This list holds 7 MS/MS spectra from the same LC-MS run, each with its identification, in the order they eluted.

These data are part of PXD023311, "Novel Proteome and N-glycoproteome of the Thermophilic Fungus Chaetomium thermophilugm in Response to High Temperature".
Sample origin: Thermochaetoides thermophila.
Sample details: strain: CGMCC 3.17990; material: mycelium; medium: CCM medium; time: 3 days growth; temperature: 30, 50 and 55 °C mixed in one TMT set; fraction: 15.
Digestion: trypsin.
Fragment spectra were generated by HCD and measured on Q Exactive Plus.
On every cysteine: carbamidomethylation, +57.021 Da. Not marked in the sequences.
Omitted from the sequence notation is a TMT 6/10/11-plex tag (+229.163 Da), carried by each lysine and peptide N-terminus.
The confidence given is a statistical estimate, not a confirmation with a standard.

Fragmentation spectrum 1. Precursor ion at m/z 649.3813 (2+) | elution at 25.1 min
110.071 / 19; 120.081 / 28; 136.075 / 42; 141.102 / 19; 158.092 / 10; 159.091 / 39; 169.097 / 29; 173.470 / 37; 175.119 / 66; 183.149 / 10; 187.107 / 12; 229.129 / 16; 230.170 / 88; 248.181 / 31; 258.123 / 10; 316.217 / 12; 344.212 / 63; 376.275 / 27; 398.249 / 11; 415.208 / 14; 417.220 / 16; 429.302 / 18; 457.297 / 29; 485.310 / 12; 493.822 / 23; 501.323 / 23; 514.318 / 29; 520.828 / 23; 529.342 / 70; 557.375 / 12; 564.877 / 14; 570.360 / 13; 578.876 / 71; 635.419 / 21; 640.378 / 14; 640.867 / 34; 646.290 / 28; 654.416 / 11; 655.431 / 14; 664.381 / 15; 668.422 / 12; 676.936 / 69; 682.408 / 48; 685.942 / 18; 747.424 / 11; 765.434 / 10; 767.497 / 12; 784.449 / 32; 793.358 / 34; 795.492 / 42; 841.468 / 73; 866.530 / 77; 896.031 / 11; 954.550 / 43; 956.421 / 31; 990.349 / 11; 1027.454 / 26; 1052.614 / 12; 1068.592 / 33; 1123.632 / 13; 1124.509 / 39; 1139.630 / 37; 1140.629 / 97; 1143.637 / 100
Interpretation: NLGPAIAWAR
ID confidence: 99%
Modifications: only the fixed ones
Matched intensity: 40%
Cleavages seen: 8 of 9
Source protein: GID complex catalytic subunit 2 (CTHT_0073600, G0SHW4)
Residues: 141-150
Precursor neutral mass: 1296.748 Da
Interpreted peaks:
110.071 / 19 <?>; 120.081 / 28 <?>; 136.075 / 42 <?>; 141.102 / 19 <?>; 158.092 / 10 <y1-NH3>; 159.091 / 39 <immonium W>; 169.097 / 29 <?>; 173.470 / 37 <?>; 175.119 / 66 <y1>; 183.149 / 10 <?>; 187.107 / 12 <?>; 229.129 / 16 <y2-NH3>; 230.170 / 88 <cleaved tag>; 248.181 / 31 <?>; 258.123 / 10 <?>; 316.217 / 12 <a1>; 344.212 / 63 <b1>; 376.275 / 27 <?>; 398.249 / 11 <?>; 415.208 / 14 <y3-NH3>; 417.220 / 16 <?>; 429.302 / 18 <a2>; 457.297 / 29 <b2>; 485.310 / 12 <?>; 493.822 / 23 <?>; 501.323 / 23 <?>; 514.318 / 29 <b3>; 520.828 / 23 <?>; 529.342 / 70 <?>; 557.375 / 12 <?>; 564.877 / 14 <?>; 570.360 / 13 <?>; 578.876 / 71 <?>; 635.419 / 21 <?>; 640.378 / 14 <prec-H2O²⁺>; 640.867 / 34 <prec-NH3²⁺>; 646.290 / 28 <?>; 654.416 / 11 <a5>; 655.431 / 14 <?>; 664.381 / 15 <?>; 668.422 / 12 <?>; 676.936 / 69 <?>; 682.408 / 48 <b5>; 685.942 / 18 <?>; 747.424 / 11 <?>; 765.434 / 10 <?>; 767.497 / 12 <a6>; 784.449 / 32 <y7>; 793.358 / 34 <?>; 795.492 / 42 <b6>; 841.468 / 73 <y8>; 866.530 / 77 <b7>; 896.031 / 11 <?>; 954.550 / 43 <y9>; 956.421 / 31 <?>; 990.349 / 11 <?>; 1027.454 / 26 <?>; 1052.614 / 12 <b8>; 1068.592 / 33 <?>; 1123.632 / 13 <?>; 1124.509 / 39 <?>; 1139.630 / 37 <?>; 1140.629 / 97 <?>; 1143.637 / 100 <?>

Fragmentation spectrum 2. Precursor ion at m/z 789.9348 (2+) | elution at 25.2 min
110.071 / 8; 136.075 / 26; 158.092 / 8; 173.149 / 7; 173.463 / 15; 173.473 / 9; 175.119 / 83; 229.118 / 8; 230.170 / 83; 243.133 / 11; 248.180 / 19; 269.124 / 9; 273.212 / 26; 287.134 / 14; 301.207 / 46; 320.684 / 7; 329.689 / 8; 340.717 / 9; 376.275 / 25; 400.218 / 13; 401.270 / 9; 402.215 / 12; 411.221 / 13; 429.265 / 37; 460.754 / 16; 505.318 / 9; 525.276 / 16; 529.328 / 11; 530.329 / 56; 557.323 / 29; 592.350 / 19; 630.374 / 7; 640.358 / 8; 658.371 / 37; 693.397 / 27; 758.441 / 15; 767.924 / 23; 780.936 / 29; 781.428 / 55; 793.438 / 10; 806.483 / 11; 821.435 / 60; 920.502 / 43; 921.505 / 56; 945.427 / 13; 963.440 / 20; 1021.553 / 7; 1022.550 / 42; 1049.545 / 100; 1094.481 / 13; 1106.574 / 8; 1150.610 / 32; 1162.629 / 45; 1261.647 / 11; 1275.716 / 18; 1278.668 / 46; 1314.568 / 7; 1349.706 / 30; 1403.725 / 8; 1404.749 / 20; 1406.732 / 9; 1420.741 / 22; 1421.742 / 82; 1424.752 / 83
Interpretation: AQQTYVELLER
ID confidence: 99%
Modifications: only the fixed ones
Matched intensity: 67%
Cleavages seen: 10 of 10
Source protein: Uncharacterized protein (CTHT_0043610, G0S8W0)
Residues: 84-94
Precursor neutral mass: 1577.855 Da
Interpreted peaks:
110.071 / 8 <?>; 136.075 / 26 <immonium Y>; 158.092 / 8 <y1-NH3>; 173.149 / 7 <?>; 173.463 / 15 <?>; 173.473 / 9 <?>; 175.119 / 83 <y1>; 229.118 / 8 <VE internal>; 230.170 / 83 <cleaved tag>; 243.133 / 11 <EL internal>; 248.180 / 19 <?>; 269.124 / 9 <?>; 273.212 / 26 <a1>; 287.134 / 14 <y2-NH3>; 301.207 / 46 <b1>; 320.684 / 7 <?>; 329.689 / 8 <?>; 340.717 / 9 <?>; 376.275 / 25 <?>; 400.218 / 13 <y3-NH3>; 401.270 / 9 <a2>; 402.215 / 12 <?>; 411.221 / 13 <?>; 429.265 / 37 <b2>; 460.754 / 16 <?>; 505.318 / 9 <?>; 525.276 / 16 <?>; 529.328 / 11 <a3>; 530.329 / 56 <y4>; 557.323 / 29 <b3>; 592.350 / 19 <?>; 630.374 / 7 <a4>; 640.358 / 8 <b4-H2O>; 658.371 / 37 <b4>; 693.397 / 27 <?>; 758.441 / 15 <y6>; 767.924 / 23 <?>; 780.936 / 29 <prec-H2O²⁺>; 781.428 / 55 <prec-NH3²⁺>; 793.438 / 10 <a5>; 806.483 / 11 <?>; 821.435 / 60 <b5>; 920.502 / 43 <b6>; 921.505 / 56 <y7>; 945.427 / 13 <?>; 963.440 / 20 <?>; 1021.553 / 7 <a7>; 1022.550 / 42 <y8>; 1049.545 / 100 <b7>; 1094.481 / 13 <?>; 1106.574 / 8 <?>; 1150.610 / 32 <y9>; 1162.629 / 45 <b8>; 1261.647 / 11 <y10-NH3>; 1275.716 / 18 <b9>; 1278.668 / 46 <y10>; 1314.568 / 7 <?>; 1349.706 / 30 <?>; 1403.725 / 8 <?>; 1404.749 / 20 <b10>; 1406.732 / 9 <?>; 1420.741 / 22 <?>; 1421.742 / 82 <?>; 1424.752 / 83 <?>

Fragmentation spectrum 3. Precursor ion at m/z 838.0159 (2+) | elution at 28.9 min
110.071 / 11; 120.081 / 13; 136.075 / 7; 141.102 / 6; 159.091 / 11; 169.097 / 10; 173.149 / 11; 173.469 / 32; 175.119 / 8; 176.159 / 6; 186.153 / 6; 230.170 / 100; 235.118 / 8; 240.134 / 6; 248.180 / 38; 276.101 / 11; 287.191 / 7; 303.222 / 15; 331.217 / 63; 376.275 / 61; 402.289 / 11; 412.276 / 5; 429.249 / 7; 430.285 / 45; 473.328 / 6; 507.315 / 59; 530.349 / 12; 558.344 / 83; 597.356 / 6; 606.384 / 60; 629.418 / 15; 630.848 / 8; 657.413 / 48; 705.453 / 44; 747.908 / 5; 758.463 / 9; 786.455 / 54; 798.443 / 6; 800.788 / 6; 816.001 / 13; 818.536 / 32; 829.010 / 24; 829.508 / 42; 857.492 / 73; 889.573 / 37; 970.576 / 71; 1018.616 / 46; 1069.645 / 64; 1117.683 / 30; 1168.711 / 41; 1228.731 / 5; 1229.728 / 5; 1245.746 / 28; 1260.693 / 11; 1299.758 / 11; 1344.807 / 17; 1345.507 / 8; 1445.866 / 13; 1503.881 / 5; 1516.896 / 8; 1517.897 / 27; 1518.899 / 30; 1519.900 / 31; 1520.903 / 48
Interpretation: TVQVEALVVMK
ID confidence: 99%
Modifications: only the fixed ones
Matched intensity: 73%
Cleavages seen: 10 of 10
Source protein: Eukaryotic translation initiation factor 3 subunit H (CTHT_0031570, G0S4M8)
Residues: 214-224
Precursor neutral mass: 1674.017 Da
Interpreted peaks:
110.071 / 11 <?>; 120.081 / 13 <?>; 136.075 / 7 <?>; 141.102 / 6 <?>; 159.091 / 11 <?>; 169.097 / 10 <?>; 173.149 / 11 <?>; 173.469 / 32 <?>; 175.119 / 8 <?>; 176.159 / 6 <?>; 186.153 / 6 <?>; 230.170 / 100 <cleaved tag>; 235.118 / 8 <?>; 240.134 / 6 <?>; 248.180 / 38 <?>; 276.101 / 11 <?>; 287.191 / 7 <?>; 303.222 / 15 <a1>; 331.217 / 63 <b1>; 376.275 / 61 <y1>; 402.289 / 11 <a2>; 412.276 / 5 <b2-H2O>; 429.249 / 7 <?>; 430.285 / 45 <b2>; 473.328 / 6 <?>; 507.315 / 59 <y2>; 530.349 / 12 <a3>; 558.344 / 83 <b3>; 597.356 / 6 <?>; 606.384 / 60 <y3>; 629.418 / 15 <a4>; 630.848 / 8 <?>; 657.413 / 48 <b4>; 705.453 / 44 <y4>; 747.908 / 5 <?>; 758.463 / 9 <a5>; 786.455 / 54 <b5>; 798.443 / 6 <?>; 800.788 / 6 <?>; 816.001 / 13 <?>; 818.536 / 32 <y5>; 829.010 / 24 <prec-H2O²⁺>; 829.508 / 42 <prec-NH3²⁺>; 857.492 / 73 <b6>; 889.573 / 37 <y6>; 970.576 / 71 <b7>; 1018.616 / 46 <y7>; 1069.645 / 64 <b8>; 1117.683 / 30 <y8>; 1168.711 / 41 <b9>; 1228.731 / 5 <?>; 1229.728 / 5 <?>; 1245.746 / 28 <y9>; 1260.693 / 11 <?>; 1299.758 / 11 <b10>; 1344.807 / 17 <y10>; 1345.507 / 8 <?>; 1445.866 / 13 <?>; 1503.881 / 5 <?>; 1516.896 / 8 <?>; 1517.897 / 27 <?>; 1518.899 / 30 <?>; 1519.900 / 31 <?>; 1520.903 / 48 <?>

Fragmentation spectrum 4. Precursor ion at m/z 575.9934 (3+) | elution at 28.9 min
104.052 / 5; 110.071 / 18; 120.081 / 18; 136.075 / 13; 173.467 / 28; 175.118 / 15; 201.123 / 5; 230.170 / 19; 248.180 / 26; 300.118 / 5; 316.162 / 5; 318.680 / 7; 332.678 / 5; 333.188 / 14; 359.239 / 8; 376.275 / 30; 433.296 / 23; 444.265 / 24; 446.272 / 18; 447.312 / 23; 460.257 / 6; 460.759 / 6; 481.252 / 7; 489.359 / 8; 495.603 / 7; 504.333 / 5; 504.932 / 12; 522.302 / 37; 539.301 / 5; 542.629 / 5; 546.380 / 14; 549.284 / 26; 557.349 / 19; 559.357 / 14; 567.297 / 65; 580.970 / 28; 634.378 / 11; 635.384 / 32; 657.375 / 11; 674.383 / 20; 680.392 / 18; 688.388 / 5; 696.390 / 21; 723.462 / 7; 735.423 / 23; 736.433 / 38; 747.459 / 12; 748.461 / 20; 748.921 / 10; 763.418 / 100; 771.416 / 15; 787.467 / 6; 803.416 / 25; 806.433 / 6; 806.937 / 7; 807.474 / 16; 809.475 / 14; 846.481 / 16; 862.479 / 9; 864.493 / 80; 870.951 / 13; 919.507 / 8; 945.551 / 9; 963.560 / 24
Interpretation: YSSPVVGATLYALR
ID confidence: 99%
Modifications: only the fixed ones
Matched intensity: 47%
Cleavages seen: 9 of 13
Source protein: Uncharacterized protein (CTHT_0002540, G0RZD1)
Residues: 109-122
Precursor neutral mass: 1724.958 Da
Interpreted peaks:
104.052 / 5 <?>; 110.071 / 18 <?>; 120.081 / 18 <?>; 136.075 / 13 <immonium Y>; 173.467 / 28 <?>; 175.118 / 15 <y1>; 201.123 / 5 <?>; 230.170 / 19 <cleaved tag>; 248.180 / 26 <?>; 300.118 / 5 <?>; 316.162 / 5 <?>; 318.680 / 7 <?>; 332.678 / 5 <?>; 333.188 / 14 <?>; 359.239 / 8 <y3>; 376.275 / 30 <?>; 433.296 / 23 <?>; 444.265 / 24 <?>; 446.272 / 18 <?>; 447.312 / 23 <?>; 460.257 / 6 <?>; 460.759 / 6 <?>; 481.252 / 7 <?>; 489.359 / 8 <?>; 495.603 / 7 <?>; 504.333 / 5 <?>; 504.932 / 12 <?>; 522.302 / 37 <y4>; 539.301 / 5 <a3>; 542.629 / 5 <?>; 546.380 / 14 <?>; 549.284 / 26 <b3-H2O>; 557.349 / 19 <?>; 559.357 / 14 <?>; 567.297 / 65 <b3>; 580.970 / 28 <?>; 634.378 / 11 <?>; 635.384 / 32 <y5>; 657.375 / 11 <?>; 674.383 / 20 <?>; 680.392 / 18 <?>; 688.388 / 5 <?>; 696.390 / 21 <?>; 723.462 / 7 <?>; 735.423 / 23 <a5>; 736.433 / 38 <y6>; 747.459 / 12 <?>; 748.461 / 20 <?>; 748.921 / 10 <?>; 763.418 / 100 <b5>; 771.416 / 15 <?>; 787.467 / 6 <?>; 803.416 / 25 <?>; 806.433 / 6 <?>; 806.937 / 7 <?>; 807.474 / 16 <y7>; 809.475 / 14 <?>; 846.481 / 16 <y8-H2O>; 862.479 / 9 <b6>; 864.493 / 80 <y8>; 870.951 / 13 <?>; 919.507 / 8 <b7>; 945.551 / 9 <y9-H2O>; 963.560 / 24 <y9>

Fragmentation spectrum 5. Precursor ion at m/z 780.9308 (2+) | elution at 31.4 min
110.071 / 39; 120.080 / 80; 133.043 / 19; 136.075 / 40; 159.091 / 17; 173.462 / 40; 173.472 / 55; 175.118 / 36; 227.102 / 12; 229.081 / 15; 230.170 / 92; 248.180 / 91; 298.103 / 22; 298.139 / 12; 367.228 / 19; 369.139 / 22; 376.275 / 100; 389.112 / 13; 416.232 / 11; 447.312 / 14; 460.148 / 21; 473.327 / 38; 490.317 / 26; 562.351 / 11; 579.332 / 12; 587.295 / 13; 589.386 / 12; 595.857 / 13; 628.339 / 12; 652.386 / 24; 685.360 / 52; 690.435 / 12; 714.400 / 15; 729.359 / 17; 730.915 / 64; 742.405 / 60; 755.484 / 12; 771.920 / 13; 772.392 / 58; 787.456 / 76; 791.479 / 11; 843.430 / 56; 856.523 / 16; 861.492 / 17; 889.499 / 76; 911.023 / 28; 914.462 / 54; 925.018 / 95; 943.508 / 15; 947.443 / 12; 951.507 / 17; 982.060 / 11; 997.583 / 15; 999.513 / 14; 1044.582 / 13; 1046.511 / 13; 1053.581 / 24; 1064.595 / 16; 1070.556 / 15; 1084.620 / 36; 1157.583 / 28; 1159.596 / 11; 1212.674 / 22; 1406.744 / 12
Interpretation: SVYYWAWK
ID confidence: 90%
Modifications: only the fixed ones
Matched intensity: 19%
Cleavages seen: 4 of 7
Source protein: Deoxyhypusine synthase (CTHT_0015690, G0S220)
Residues: 207-214
Precursor neutral mass: 1559.847 Da
Interpreted peaks:
110.071 / 39 <?>; 120.080 / 80 <?>; 133.043 / 19 <?>; 136.075 / 40 <immonium Y>; 159.091 / 17 <immonium W>; 173.462 / 40 <?>; 173.472 / 55 <?>; 175.118 / 36 <?>; 227.102 / 12 <?>; 229.081 / 15 <?>; 230.170 / 92 <cleaved tag>; 248.180 / 91 <?>; 298.103 / 22 <?>; 298.139 / 12 <?>; 367.228 / 19 <?>; 369.139 / 22 <?>; 376.275 / 100 <y1>; 389.112 / 13 <?>; 416.232 / 11 <?>; 447.312 / 14 <?>; 460.148 / 21 <?>; 473.327 / 38 <?>; 490.317 / 26 <?>; 562.351 / 11 <y2>; 579.332 / 12 <b3>; 587.295 / 13 <?>; 589.386 / 12 <?>; 595.857 / 13 <?>; 628.339 / 12 <?>; 652.386 / 24 <?>; 685.360 / 52 <?>; 690.435 / 12 <?>; 714.400 / 15 <a4>; 729.359 / 17 <?>; 730.915 / 64 <?>; 742.405 / 60 <b4>; 755.484 / 12 <?>; 771.920 / 13 <prec-H2O²⁺>; 772.392 / 58 <?>; 787.456 / 76 <?>; 791.479 / 11 <?>; 843.430 / 56 <?>; 856.523 / 16 <?>; 861.492 / 17 <?>; 889.499 / 76 <?>; 911.023 / 28 <?>; 914.462 / 54 <?>; 925.018 / 95 <?>; 943.508 / 15 <?>; 947.443 / 12 <?>; 951.507 / 17 <?>; 982.060 / 11 <?>; 997.583 / 15 <?>; 999.513 / 14 <b6>; 1044.582 / 13 <?>; 1046.511 / 13 <?>; 1053.581 / 24 <?>; 1064.595 / 16 <?>; 1070.556 / 15 <?>; 1084.620 / 36 <?>; 1157.583 / 28 <?>; 1159.596 / 11 <?>; 1212.674 / 22 <?>; 1406.744 / 12 <?>
Likely also present: ADPTDSSQVGAPMAGVLVELR, 3+, precursor 781.41. Ions: 175.118 -> y1, 416.232 -> b2, 729.359 -> b5, 856.523 -> y8, 1084.620 -> y10, 1212.674 -> y12

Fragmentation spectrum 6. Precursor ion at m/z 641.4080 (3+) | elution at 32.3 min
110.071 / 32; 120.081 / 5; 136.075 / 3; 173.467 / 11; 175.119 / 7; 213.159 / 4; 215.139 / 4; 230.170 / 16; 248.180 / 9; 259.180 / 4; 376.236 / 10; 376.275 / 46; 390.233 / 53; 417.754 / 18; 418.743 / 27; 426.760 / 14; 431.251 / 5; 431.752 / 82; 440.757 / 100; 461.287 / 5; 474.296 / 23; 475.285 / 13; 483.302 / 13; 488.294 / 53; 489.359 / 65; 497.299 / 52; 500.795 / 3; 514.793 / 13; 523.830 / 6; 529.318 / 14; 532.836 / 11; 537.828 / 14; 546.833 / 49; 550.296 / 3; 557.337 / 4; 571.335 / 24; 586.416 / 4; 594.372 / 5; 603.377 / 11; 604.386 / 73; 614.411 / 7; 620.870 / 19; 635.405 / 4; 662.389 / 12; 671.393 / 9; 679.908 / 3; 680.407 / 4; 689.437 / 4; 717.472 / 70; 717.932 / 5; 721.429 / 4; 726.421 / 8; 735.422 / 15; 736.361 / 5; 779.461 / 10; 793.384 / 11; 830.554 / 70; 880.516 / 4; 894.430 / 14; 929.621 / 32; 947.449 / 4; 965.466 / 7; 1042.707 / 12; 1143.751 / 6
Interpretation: EIGLHTLVLLDIK
ID confidence: 99%
Modifications: only the fixed ones
Matched intensity: 70%
Cleavages seen: 9 of 12
Source protein: Diphthine methyl ester synthase (CTHT_0035270, G0S6Q9)
Residues: 154-166
Precursor neutral mass: 1921.202 Da
Interpreted peaks:
110.071 / 32 <immonium H>; 120.081 / 5 <?>; 136.075 / 3 <?>; 173.467 / 11 <?>; 175.119 / 7 <?>; 213.159 / 4 <LV internal>; 215.139 / 4 <TL internal>; 230.170 / 16 <cleaved tag>; 248.180 / 9 <?>; 259.180 / 4 <?>; 376.236 / 10 <?>; 376.275 / 46 <y1>; 390.233 / 53 <b5²⁺>; 417.754 / 18 <?>; 418.743 / 27 <?>; 426.760 / 14 <?>; 431.251 / 5 <?>; 431.752 / 82 <b6-H2O²⁺>; 440.757 / 100 <b6²⁺>; 461.287 / 5 <?>; 474.296 / 23 <?>; 475.285 / 13 <?>; 483.302 / 13 <?>; 488.294 / 53 <b7-H2O²⁺>; 489.359 / 65 <y2>; 497.299 / 52 <b7²⁺>; 500.795 / 3 <?>; 514.793 / 13 <?>; 523.830 / 6 <?>; 529.318 / 14 <b3>; 532.836 / 11 <?>; 537.828 / 14 <b8-H2O²⁺>; 546.833 / 49 <b8²⁺>; 550.296 / 3 <?>; 557.337 / 4 <?>; 571.335 / 24 <?>; 586.416 / 4 <?>; 594.372 / 5 <b9-H2O²⁺>; 603.377 / 11 <b9²⁺>; 604.386 / 73 <y3>; 614.411 / 7 <?>; 620.870 / 19 <?>; 635.405 / 4 <prec-H2O³⁺>; 662.389 / 12 <?>; 671.393 / 9 <?>; 679.908 / 3 <?>; 680.407 / 4 <?>; 689.437 / 4 <?>; 717.472 / 70 <y4>; 717.932 / 5 <?>; 721.429 / 4 <?>; 726.421 / 8 <?>; 735.422 / 15 <?>; 736.361 / 5 <?>; 779.461 / 10 <b5>; 793.384 / 11 <?>; 830.554 / 70 <y5>; 880.516 / 4 <?>; 894.430 / 14 <?>; 929.621 / 32 <y6>; 947.449 / 4 <?>; 965.466 / 7 <?>; 1042.707 / 12 <y7>; 1143.751 / 6 <y8>

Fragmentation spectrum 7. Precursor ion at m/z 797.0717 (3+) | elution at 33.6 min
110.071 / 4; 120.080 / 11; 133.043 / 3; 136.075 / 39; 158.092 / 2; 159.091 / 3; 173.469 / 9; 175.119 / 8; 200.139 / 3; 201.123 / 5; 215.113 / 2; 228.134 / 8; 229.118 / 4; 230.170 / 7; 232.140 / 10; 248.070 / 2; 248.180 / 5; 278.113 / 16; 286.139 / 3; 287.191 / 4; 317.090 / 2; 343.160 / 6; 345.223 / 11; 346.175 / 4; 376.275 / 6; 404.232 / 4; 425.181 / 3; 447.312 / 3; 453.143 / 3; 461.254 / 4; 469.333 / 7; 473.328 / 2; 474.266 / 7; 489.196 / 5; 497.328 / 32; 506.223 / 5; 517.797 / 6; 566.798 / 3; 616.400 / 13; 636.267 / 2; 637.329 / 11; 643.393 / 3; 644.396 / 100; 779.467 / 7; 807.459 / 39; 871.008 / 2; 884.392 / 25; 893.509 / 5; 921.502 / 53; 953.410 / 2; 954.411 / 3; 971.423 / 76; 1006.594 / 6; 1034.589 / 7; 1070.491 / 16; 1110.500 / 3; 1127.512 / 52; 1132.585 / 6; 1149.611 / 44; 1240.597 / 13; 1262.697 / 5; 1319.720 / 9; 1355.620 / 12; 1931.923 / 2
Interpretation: GPLFYNLDLGVSSCYELGR
ID confidence: 99%
Modifications: only the fixed ones
Matched intensity: 90%
Cleavages seen: 16 of 18
Source protein: Neutral ceramidase (CTHT_0041230, G0SA72)
Residues: 351-369
Precursor neutral mass: 2388.193 Da
Interpreted peaks:
110.071 / 4 <?>; 120.080 / 11 <immonium F>; 133.043 / 3 <immonium C(cam)>; 136.075 / 39 <immonium Y>; 158.092 / 2 <y1-NH3>; 159.091 / 3 <?>; 173.469 / 9 <?>; 175.119 / 8 <y1>; 200.139 / 3 <NL-CO internal>; 201.123 / 5 <LD-CO internal>; 215.113 / 2 <y2-NH3>; 228.134 / 8 <NL internal>; 229.118 / 4 <LD internal>; 230.170 / 7 <cleaved tag>; 232.140 / 10 <y2>; 248.070 / 2 <SC internal>; 248.180 / 5 <?>; 278.113 / 16 <YN internal>; 286.139 / 3 <DLG internal>; 287.191 / 4 <b1>; 317.090 / 2 <?>; 343.160 / 6 <NLD internal>; 345.223 / 11 <y3>; 346.175 / 4 <?>; 376.275 / 6 <?>; 404.232 / 4 <?>; 425.181 / 3 <FYN internal>; 447.312 / 3 <?>; 453.143 / 3 <CYE internal>; 461.254 / 4 <?>; 469.333 / 7 <a3>; 473.328 / 2 <?>; 474.266 / 7 <y4>; 489.196 / 5 <?>; 497.328 / 32 <b3>; 506.223 / 5 <YNLD internal>; 517.797 / 6 <?>; 566.798 / 3 <?>; 616.400 / 13 <a4>; 636.267 / 2 <?>; 637.329 / 11 <y5>; 643.393 / 3 <?>; 644.396 / 100 <b4>; 779.467 / 7 <a5>; 807.459 / 39 <b5>; 871.008 / 2 <?>; 884.392 / 25 <y7>; 893.509 / 5 <a6>; 921.502 / 53 <b6>; 953.410 / 2 <y8-H2O>; 954.411 / 3 <?>; 971.423 / 76 <y8>; 1006.594 / 6 <a7>; 1034.589 / 7 <b7>; 1070.491 / 16 <y9>; 1110.500 / 3 <?>; 1127.512 / 52 <y10>; 1132.585 / 6 <b8-NH3>; 1149.611 / 44 <b8>; 1240.597 / 13 <y11>; 1262.697 / 5 <b9>; 1319.720 / 9 <b10>; 1355.620 / 12 <y12>; 1931.923 / 2 <?>